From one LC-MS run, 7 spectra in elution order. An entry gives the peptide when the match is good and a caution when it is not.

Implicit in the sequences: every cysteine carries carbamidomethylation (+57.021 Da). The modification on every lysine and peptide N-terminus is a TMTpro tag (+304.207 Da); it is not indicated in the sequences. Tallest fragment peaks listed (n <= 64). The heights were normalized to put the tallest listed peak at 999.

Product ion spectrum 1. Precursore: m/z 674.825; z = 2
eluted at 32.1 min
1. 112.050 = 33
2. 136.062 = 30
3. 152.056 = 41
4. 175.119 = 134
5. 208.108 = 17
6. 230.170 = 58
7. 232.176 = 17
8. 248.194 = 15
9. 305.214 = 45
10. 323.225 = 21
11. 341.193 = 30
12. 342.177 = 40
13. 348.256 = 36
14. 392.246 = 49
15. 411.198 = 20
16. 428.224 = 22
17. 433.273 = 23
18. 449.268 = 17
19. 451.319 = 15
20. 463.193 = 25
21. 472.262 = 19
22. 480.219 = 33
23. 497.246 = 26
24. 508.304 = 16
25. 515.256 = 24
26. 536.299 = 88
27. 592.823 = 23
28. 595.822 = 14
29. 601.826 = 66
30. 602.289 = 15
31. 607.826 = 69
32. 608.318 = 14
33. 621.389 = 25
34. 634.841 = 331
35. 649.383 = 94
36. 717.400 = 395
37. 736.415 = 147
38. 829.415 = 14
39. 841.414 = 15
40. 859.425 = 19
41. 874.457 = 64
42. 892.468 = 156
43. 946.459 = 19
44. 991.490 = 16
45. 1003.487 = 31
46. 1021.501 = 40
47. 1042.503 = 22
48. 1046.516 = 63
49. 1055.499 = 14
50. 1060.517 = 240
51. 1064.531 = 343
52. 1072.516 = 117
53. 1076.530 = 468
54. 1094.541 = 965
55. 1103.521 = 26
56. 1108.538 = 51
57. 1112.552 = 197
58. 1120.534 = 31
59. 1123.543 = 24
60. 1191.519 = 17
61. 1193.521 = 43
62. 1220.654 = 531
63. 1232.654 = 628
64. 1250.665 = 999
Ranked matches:
1. SGSISSS(ph)PSR, strong, 85%
Theoretical neutral mass: 1347.6356 Da; Precursor neutral mass: 1347.635 Da; Residues the ladder does not order: S6-S9
Assigned peaks: 892.468 b7-H3PO4, 736.415 b5, 175.119 y1, 649.383 b4, 536.299 b3, 392.246 b1, 305.214 tag ion, 342.177 y3-NH3, 341.193 y3-H2O, 621.389 a4, 515.256 y5-H3PO4, 428.224 y4-H3PO4, 859.425 y9-H3PO4, 449.268 b2, 508.304 a3, 602.289 y6-H3PO4

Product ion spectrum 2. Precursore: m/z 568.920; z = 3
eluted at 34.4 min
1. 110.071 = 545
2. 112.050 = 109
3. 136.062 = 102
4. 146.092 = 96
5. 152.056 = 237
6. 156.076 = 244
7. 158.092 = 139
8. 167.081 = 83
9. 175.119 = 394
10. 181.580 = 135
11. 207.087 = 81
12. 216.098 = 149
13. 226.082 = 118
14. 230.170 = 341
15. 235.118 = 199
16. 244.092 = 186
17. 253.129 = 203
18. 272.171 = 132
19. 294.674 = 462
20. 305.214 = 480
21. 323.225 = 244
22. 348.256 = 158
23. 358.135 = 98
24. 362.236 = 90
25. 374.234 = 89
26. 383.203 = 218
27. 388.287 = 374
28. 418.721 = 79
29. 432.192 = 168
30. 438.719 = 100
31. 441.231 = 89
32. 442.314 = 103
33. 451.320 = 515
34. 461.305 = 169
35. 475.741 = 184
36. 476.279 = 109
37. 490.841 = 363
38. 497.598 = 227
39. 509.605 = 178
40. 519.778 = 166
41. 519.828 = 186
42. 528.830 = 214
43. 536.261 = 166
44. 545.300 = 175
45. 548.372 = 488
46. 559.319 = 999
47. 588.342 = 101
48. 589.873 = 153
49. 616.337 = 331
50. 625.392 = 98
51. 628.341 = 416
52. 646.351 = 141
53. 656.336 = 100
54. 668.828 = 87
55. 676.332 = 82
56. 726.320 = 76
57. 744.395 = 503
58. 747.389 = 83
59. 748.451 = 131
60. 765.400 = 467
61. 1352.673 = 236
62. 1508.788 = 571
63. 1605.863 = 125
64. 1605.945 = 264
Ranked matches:
1. GNS(ph)AQHS(ph)PSSLR, very strong, 99%
Theoretical neutral mass: 1703.7354 Da; Precursor neutral mass: 1703.738 Da; Residues the ladder does not order: S3-Q5, P8-L11
Assigned peaks: 559.319 y5, 110.071 imm(H), 744.395 b5-H3PO4, 305.214 tag ion, 765.400 y7-H3PO4, 628.341 y6-H3PO4, 175.119 y1, 616.337 b4-H3PO4, 383.203 y7-H3PO4++, 545.300 b3-H3PO4, 432.192 y7++, 536.261 precursor-H3PO4+++, 158.092 y1-NH3, 476.279 b2, 362.236 b1, 441.231 b6-H3PO4++, 726.320 y6

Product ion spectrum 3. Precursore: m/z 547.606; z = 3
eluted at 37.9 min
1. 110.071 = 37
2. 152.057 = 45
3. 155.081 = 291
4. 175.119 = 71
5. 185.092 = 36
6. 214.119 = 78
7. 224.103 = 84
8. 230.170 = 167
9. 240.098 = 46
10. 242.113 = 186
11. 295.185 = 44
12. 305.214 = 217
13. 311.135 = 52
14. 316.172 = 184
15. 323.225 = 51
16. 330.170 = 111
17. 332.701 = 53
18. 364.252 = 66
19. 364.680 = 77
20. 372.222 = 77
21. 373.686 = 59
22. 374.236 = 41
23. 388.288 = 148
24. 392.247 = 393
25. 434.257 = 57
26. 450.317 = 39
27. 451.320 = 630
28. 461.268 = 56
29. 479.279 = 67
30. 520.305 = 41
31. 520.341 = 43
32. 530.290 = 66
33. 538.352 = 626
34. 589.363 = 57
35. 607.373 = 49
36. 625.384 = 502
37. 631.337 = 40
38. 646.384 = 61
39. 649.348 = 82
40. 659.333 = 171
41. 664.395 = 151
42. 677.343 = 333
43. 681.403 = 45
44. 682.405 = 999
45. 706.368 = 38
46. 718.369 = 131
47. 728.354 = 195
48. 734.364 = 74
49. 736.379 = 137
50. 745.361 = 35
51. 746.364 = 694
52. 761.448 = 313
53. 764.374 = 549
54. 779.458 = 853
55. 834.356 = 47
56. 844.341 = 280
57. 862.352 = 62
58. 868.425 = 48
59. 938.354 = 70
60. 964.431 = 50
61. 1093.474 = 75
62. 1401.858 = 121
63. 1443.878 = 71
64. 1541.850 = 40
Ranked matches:
1. SSS(ph)ESPGSSK, strong, 90%
2. SSSES(ph)PGSSK, very weak, 5%
The site of the modification is ambiguous.
Theoretical neutral mass: 1639.7951 Da; Precursor neutral mass: 1639.796 Da; Residues the ladder does not order: S3-S5
Assigned peaks, taking the likeliest candidate: 682.405 y4, 779.458 y5, 451.320 y1, 538.352 y2, 764.374 b5-H3PO4, 625.384 y3, 392.247 b1, 677.343 b4-H3PO4, 761.448 y5-H2O, 155.081 int. PG, 844.341 b5-H2O, 305.214 tag ion, 242.113 int. SPG, 664.395 y4-H2O, 224.103 int. SPG-H2O, 479.279 b2, 364.252 a1, 862.352 b5, 461.268 b2-H2O, 332.701 y4-H2O++, 607.373 y3-H2O, 834.356 a5, 520.341 y2-H2O, 185.092 int. SP

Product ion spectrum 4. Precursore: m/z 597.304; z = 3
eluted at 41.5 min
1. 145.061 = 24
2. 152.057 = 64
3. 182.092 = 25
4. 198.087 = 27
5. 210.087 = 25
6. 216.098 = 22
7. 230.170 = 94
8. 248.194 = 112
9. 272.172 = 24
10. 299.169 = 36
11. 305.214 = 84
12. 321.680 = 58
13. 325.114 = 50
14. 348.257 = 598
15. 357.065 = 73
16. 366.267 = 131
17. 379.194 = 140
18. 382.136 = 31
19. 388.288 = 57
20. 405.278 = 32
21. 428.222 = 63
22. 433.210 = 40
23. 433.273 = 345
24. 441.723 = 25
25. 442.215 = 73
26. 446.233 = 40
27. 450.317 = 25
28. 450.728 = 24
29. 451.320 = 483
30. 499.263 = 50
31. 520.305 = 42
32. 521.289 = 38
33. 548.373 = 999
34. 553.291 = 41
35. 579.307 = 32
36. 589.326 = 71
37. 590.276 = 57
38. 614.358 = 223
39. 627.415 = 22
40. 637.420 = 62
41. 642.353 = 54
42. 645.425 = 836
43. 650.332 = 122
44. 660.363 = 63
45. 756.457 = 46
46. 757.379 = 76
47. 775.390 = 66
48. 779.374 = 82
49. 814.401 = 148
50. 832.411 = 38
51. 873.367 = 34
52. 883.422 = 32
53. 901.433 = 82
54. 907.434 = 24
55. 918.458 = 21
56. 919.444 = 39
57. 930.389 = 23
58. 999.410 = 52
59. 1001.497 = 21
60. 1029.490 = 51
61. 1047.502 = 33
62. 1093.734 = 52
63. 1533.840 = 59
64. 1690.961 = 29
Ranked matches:
1. QSS(ph)ADGSQPPK, very strong, 98%
Theoretical neutral mass: 1788.8904 Da; Precursor neutral mass: 1788.890 Da; Residues the ladder does not order: S3-D5, S7-Q8
Assigned peaks: 548.373 y2, 645.425 y3, 451.320 y1, 433.273 b1, 305.214 tag ion, 589.326 b3-H3PO4, 775.390 b5-H3PO4, 660.363 b4-H3PO4, 999.410 b7-H2O, 756.457 y4-NH3, 520.305 b2, 919.444 b7-H3PO4, 832.411 b6-H3PO4, 873.367 b5, 1047.502 b8-H3PO4, 405.278 a1, 198.087 int. SQ-H2O, 145.061 int. GS, 930.389 b6, 627.415 y3-H2O, 216.098 int. SQ

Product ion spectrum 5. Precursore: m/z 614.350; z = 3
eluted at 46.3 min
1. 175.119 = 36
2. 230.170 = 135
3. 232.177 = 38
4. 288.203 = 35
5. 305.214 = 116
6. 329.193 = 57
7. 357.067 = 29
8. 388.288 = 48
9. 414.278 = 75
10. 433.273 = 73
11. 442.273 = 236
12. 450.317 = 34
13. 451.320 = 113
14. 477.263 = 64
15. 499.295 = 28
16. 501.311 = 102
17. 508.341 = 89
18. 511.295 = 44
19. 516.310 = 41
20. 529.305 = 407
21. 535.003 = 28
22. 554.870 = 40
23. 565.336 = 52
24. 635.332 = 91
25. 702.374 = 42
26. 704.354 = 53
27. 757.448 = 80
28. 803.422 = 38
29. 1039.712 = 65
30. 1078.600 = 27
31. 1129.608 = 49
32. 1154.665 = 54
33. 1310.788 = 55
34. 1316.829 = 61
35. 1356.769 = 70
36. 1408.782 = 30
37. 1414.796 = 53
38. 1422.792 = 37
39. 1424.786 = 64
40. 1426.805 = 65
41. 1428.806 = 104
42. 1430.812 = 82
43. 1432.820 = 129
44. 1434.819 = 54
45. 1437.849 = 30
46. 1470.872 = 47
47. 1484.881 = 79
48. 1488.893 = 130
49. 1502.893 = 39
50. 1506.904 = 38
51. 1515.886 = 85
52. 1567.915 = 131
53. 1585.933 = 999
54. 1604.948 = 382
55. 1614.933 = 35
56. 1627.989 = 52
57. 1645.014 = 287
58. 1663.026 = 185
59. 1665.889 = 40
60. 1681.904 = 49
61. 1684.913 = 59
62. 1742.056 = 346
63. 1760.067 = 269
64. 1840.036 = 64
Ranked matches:
1. QSDS(ph)VKGK, strong, 90%
Theoretical neutral mass: 1840.0277 Da; Precursor neutral mass: 1840.028 Da; Residues the ladder does not order: S2-D3, V5-K6
Assigned peaks: 305.214 tag ion, 451.320 y1, 635.332 b3, 508.341 y2, 433.273 b1, 1039.712 y4, 1310.788 y7-H3PO4, 704.354 b4-H3PO4, 554.870 y5-H3PO4++, 803.422 b5-H3PO4, 1408.782 y7

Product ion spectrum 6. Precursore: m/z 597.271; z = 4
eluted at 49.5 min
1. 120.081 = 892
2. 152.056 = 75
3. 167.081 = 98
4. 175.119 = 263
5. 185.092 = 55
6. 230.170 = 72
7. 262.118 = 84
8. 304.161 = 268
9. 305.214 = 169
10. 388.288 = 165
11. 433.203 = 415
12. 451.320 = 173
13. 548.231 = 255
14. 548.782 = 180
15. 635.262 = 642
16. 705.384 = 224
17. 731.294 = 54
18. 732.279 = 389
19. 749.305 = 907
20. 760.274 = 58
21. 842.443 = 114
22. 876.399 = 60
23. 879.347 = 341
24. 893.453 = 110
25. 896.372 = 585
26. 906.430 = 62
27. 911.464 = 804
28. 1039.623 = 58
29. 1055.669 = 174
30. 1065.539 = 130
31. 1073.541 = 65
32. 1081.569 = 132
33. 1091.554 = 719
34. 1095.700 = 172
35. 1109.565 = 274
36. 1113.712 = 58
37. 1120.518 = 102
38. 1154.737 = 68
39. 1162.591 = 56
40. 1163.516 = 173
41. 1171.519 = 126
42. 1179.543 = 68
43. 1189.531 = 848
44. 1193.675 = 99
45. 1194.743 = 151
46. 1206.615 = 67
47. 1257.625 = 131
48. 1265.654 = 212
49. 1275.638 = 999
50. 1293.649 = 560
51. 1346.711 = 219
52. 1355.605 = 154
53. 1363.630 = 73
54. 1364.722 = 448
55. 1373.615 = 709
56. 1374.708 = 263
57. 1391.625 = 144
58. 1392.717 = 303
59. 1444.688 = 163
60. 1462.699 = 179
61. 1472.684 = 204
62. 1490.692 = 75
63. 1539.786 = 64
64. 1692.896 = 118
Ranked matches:
1. ERDHS(ph)PTPSVFNSDEER, strong, 95%
2. ERDHSPT(ph)PSVFNSDEER, very weak, 5%
The site of the modification is ambiguous.
Theoretical neutral mass: 2385.0559 Da; Precursor neutral mass: 2385.055 Da; Residues the ladder does not order: E1-D3, S5-S9
Assigned peaks, taking the likeliest candidate: 749.305 y6, 120.081 imm(F), 1189.531 b7-H2O, 911.464 b5-H3PO4, 1373.615 b9-H2O, 635.262 y5, 896.372 y7, 1293.649 b9-H3PO4, 433.203 y3, 732.279 y6-NH3, 879.347 y7-NH3, 1392.717 b10-H3PO4, 1109.565 b7-H3PO4, 304.161 y2, 175.119 y1, 548.231 y4, 705.384 b3, 1472.684 b10-H2O, 1462.699 a10, 305.214 tag ion, 1391.625 b9, 842.443 b4, 167.081 int. PS-H2O, 262.118 int. FN, 1490.692 b10, 1363.630 a9, 1206.615 b8-H3PO4, 1539.786 b11-H3PO4, 876.399 b12++, 185.092 int. PS, 731.294 y6-H2O

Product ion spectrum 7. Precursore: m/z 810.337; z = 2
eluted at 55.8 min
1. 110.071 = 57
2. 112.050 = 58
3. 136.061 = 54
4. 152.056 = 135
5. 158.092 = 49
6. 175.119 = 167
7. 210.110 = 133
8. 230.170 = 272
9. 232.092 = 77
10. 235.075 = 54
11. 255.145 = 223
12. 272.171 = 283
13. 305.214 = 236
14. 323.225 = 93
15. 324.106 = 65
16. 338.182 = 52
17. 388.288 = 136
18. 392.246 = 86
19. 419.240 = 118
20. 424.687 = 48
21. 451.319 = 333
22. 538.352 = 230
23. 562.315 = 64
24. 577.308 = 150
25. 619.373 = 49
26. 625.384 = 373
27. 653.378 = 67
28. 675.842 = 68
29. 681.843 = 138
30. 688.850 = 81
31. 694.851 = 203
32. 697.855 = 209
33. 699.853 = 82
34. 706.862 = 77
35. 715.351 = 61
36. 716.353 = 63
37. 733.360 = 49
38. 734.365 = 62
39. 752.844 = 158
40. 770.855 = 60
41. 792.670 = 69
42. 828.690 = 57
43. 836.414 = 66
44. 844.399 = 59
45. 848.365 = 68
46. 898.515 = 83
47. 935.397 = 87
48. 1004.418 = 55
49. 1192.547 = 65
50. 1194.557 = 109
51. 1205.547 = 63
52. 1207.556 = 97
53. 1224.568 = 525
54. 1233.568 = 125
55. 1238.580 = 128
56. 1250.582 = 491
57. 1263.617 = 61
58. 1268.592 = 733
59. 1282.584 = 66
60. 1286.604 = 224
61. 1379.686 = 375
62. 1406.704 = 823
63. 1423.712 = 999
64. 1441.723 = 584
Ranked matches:
1. STS(ph)ESS(ph)ASFPR, very weak, 25%
2. STS(ph)ES(ph)SASFPR, very weak, 20%
3. ST(ph)SESS(ph)ASFPR, very weak, 20%
4. ST(ph)SES(ph)SASFPR, very weak, 15%
The site of the modification is ambiguous.
Precursor neutral mass: 1618.659 Da
Assigned peaks, taking the likeliest candidate: 272.171 y2, 305.214 tag ion, 255.145 y2-NH3, 175.119 y1, 577.308 y5, 419.240 y3, 392.246 b1, 562.315 b3-H3PO4, 733.360 y7-H3PO4, 158.092 y1-NH3

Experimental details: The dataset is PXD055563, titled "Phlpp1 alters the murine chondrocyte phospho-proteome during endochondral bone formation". Derived from Mus musculus. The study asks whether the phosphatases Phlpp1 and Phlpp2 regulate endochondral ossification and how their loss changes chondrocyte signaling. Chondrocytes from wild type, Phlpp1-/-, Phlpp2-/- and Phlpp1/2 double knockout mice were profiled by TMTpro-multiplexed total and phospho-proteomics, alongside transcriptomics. The sample: material: chondrocytes; extract: phosphopeptide enriched (Fe-NTA); fraction: 03. The digestion used trypsin. Recorded on Orbitrap Fusion Lumos.